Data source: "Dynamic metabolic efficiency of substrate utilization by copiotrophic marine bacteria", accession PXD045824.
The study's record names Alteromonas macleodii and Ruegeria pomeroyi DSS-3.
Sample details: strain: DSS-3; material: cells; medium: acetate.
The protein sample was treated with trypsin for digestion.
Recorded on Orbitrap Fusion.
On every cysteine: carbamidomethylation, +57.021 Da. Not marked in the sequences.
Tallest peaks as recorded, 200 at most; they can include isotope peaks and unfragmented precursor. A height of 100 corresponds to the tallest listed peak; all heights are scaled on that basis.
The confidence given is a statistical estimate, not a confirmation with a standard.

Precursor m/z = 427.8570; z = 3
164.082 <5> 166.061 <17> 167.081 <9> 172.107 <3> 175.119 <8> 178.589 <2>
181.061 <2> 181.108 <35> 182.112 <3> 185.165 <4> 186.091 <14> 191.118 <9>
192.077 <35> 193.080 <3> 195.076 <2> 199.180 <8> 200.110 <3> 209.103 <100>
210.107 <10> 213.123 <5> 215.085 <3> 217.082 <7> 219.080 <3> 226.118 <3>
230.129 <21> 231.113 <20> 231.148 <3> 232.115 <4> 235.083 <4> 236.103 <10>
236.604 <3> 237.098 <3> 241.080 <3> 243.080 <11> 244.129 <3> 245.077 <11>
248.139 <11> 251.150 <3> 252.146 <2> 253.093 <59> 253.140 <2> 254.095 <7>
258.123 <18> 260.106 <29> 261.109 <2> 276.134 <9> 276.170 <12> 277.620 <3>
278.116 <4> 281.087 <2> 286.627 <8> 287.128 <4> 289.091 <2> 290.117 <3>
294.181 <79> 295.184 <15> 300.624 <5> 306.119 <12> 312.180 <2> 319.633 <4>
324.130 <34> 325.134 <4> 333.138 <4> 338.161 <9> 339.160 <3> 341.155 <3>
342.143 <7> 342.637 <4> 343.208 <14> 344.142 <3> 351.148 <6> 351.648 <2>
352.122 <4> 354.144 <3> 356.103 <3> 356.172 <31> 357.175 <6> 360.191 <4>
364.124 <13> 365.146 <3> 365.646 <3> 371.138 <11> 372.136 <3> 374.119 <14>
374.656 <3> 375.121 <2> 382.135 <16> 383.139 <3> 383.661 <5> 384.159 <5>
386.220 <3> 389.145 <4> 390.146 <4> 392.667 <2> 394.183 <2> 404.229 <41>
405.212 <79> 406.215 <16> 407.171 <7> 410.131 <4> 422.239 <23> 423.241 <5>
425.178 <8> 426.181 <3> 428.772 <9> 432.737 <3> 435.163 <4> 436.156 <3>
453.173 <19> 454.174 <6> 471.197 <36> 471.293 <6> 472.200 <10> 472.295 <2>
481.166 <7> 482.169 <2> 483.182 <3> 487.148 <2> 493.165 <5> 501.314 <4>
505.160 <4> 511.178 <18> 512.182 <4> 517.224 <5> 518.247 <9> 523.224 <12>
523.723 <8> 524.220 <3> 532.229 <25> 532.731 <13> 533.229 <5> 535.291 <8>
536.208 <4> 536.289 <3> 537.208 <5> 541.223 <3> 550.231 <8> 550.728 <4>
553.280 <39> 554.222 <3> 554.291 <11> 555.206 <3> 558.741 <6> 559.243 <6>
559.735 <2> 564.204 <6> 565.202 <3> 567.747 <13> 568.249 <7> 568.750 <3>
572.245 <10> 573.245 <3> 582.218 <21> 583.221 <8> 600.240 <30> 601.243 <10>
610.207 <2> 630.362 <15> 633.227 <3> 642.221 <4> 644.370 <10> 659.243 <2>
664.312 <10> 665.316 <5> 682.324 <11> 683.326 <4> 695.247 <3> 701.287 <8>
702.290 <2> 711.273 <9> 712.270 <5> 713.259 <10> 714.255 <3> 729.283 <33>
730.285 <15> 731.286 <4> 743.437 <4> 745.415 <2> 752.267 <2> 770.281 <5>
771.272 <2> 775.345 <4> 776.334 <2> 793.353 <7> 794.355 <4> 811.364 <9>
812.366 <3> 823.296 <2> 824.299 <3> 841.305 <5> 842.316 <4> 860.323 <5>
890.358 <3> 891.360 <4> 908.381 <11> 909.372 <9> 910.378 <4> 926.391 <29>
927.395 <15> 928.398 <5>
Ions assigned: {"178.589": "b3++", "191.118": "a2", "236.103": "b4++", "236.604": "b4++ 13C", "276.170": "y2-H2O", "294.181": "y2", "295.184": "y2 13C", "300.624": "b5++", "324.130": "internal-AHD", "325.134": "internal-AHD 13C", "338.161": "b3-H2O", "356.172": "b3", "357.175": "b3 13C", "364.124": "internal-HDE-H2O", "365.146": "b6++", "371.138": "internal-EMQ-H2O", "374.119": "internal-DEE", "375.121": "internal-DEE 13C", "382.135": "internal-HDE", "383.139": "internal-HDE 13C", "389.145": "internal-EMQ", "404.229": "y3-H2O", "405.212": "y3-NH3", "406.215": "y3-NH3 13C", "407.171": "internal-MQF", "422.239": "y3", "423.241": "y3 13C", "453.173": "internal-AHDE", "454.174": "internal-AHDE 13C", "471.197": "b4", "472.200": "b4 13C", "505.160": "internal-DEEM", "511.178": "internal-HDEE", "512.182": "internal-HDEE 13C", "523.224": "y8-H2O++", "523.723": "y8-H2O++ 13C", "524.220": "y8-H2O++ 13C2", "532.229": "y8++", "532.731": "y8++ 13C", "533.229": "y8++ 13C2", "553.280": "y4", "558.741": "y9-H2O++", "559.243": "y9-H2O++ 13C", "567.747": "y9++", "568.249": "y9++ 13C", "568.750": "y9++ 13C2", "572.245": "a5", "573.245": "a5 13C", "600.240": "b5", "601.243": "b5 13C", "664.312": "y5-H2O", "665.316": "y5-H2O 13C", "682.324": "y5", "683.326": "y5 13C", "701.287": "a6", "702.290": "a6 13C", "711.273": "b6-H2O", "712.270": "b6-H2O 13C", "729.283": "b6", "730.285": "b6 13C", "731.286": "b6 13C2", "793.353": "y6-H2O", "794.355": "y6-H2O 13C", "811.364": "y6", "812.366": "y6 13C", "860.323": "b7", "908.381": "y7-H2O", "909.372": "y7-NH3", "910.378": "y7-NH3 13C", "926.391": "y7", "927.395": "y7 13C", "928.398": "y7 13C2"}
Assignment: FAHDEEMQFK
Confidence: 99%
Formula: C57H80N14O18S; Explained intensity: 51%; Neutral mass: 1280.549 Da; Order not fixed by the main ion series: F9-K10